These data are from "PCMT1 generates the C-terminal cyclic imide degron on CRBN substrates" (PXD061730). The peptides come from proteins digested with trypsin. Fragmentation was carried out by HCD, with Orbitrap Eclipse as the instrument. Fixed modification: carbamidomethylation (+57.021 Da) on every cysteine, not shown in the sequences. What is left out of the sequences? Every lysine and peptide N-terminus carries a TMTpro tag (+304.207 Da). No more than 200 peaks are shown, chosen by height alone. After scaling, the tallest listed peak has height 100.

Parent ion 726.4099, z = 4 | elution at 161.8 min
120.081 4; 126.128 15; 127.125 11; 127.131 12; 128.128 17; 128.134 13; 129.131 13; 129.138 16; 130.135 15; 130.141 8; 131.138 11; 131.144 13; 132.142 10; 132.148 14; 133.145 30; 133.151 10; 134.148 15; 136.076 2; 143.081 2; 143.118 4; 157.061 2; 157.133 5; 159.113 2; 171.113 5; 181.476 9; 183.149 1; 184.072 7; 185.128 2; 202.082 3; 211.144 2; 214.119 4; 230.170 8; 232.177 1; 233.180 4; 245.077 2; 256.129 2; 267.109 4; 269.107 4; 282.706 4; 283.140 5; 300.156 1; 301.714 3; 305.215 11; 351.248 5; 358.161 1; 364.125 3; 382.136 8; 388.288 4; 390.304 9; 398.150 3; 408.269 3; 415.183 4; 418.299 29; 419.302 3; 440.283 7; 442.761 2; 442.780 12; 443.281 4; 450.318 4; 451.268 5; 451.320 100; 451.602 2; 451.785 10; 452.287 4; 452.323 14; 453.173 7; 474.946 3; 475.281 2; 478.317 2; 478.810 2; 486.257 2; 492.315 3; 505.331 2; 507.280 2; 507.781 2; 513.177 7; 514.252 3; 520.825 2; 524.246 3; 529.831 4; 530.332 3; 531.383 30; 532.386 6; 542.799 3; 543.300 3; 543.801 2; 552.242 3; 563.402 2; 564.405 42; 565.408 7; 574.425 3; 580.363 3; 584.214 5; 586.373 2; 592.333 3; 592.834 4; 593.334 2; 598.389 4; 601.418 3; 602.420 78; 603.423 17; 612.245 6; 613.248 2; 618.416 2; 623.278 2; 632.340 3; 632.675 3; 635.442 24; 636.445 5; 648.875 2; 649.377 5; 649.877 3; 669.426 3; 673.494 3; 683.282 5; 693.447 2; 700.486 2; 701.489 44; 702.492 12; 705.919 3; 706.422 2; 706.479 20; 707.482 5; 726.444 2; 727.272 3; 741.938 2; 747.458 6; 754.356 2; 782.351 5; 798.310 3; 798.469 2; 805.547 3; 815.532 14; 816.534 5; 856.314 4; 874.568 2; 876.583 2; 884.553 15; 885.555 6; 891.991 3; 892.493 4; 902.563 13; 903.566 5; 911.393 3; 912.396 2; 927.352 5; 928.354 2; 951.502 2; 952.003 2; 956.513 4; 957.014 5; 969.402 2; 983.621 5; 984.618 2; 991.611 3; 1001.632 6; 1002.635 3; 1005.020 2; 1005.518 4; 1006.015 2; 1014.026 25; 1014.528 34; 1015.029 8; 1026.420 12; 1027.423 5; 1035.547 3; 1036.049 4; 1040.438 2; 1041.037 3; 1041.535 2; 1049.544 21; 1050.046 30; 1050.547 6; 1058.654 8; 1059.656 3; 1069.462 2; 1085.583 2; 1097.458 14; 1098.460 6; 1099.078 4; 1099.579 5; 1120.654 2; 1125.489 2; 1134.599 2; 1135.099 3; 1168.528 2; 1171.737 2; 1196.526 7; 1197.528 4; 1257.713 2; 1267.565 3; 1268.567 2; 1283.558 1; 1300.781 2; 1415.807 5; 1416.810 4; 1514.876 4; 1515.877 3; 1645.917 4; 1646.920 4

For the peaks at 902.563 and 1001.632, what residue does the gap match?
The distance between the peaks is 99.069, which fits the residue mass of valine (V), 99.068.

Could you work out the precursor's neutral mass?
The value is 2901.610 Da, the product of (m/z − 1.00728) and 4.

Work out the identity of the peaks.
ion	m/z
reporter	126.128
reporter	127.125
reporter	127.131
reporter	128.128
reporter	128.134
reporter	129.131
reporter	129.138
reporter	130.135
reporter	130.141
reporter	131.138
reporter	131.144
reporter	132.142
reporter	132.148
reporter	133.145
reporter	133.151
reporter	134.148
int. AA	143.081
int. AV-CO	143.118
int. LA-CO	157.133
int. AV	171.113
int. NS-H2O	184.072
int. LA	185.128
int. NS	202.082
int. VN	214.119
int. ED	245.077
int. HE	267.109
int. MH	269.107
y2^2	282.706
int. GLE	300.156
tag ion	305.215
int. LED	358.161
int. HED-H2O	364.125
int. HED	382.136
a1	390.304
int. MHE	398.150
int. GLED	415.183
b1	418.299
b1 13C	419.302
y1	451.320
int. HEDA	453.173
int. MHED	513.177
b2	531.383
b2 13C	532.386
y2	564.405
y2 13C	565.408
a3	574.425
b3	602.420
b3 13C	603.423
y3-NH3	618.416
y3	635.442
y3 13C	636.445
a4	673.494
b4	701.489
b4 13C	702.492
y4	706.479
y4 13C	707.482
y5	805.547
b5	815.532
b5 13C	816.534
a6	874.568
y6	876.583
b6-H2O	884.553
b6-H2O 13C	885.555
b14^2	891.991
b14^2 13C	892.493
b6	902.563
b6 13C	903.566
y15^2	951.502
y15^2 13C	952.003
b15^2	956.513
b15^2 13C	957.014
b7-H2O	983.621
b7-H2O 13C	984.618
y7	991.611
b7	1001.632
b7 13C	1002.635
b16-H2O^2	1005.020
b16-NH3^2	1005.518
b16-NH3^2 13C	1006.015
b16^2	1014.026
b16^2 13C	1014.528
b16^2 13C2	1015.029
y17-H2O^2	1035.547
y17-H2O^2 13C	1036.049
b17-NH3^2	1041.037
b17-NH3^2 13C	1041.535
b17^2	1049.544
b17^2 13C	1050.046
b17^2 13C2	1050.547
b8	1058.654
b8 13C	1059.656
b18^2	1099.078
b18^2 13C	1099.579
y8	1120.654
b19^2	1134.599
b19^2 13C	1135.099
b9	1171.737
y9	1257.713
b10	1300.781
b11	1415.807
b11 13C	1416.810
b12	1514.876
b12 13C	1515.877
b13	1645.917
b13 13C	1646.920

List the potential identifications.
* ILAVNSVGLEDVMHEDAVAALK (prob. 0.99)

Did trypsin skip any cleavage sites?
No, none.

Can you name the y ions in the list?
y1, y2, y3, y4, y5, y6, y7, y8, y9 and y15.

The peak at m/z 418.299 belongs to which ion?
m/z 418.299 = b1; the first residue (I), charge 1+.

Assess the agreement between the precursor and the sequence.
That is an error of -0.9 ppm, since the calculated m/z is 726.4105.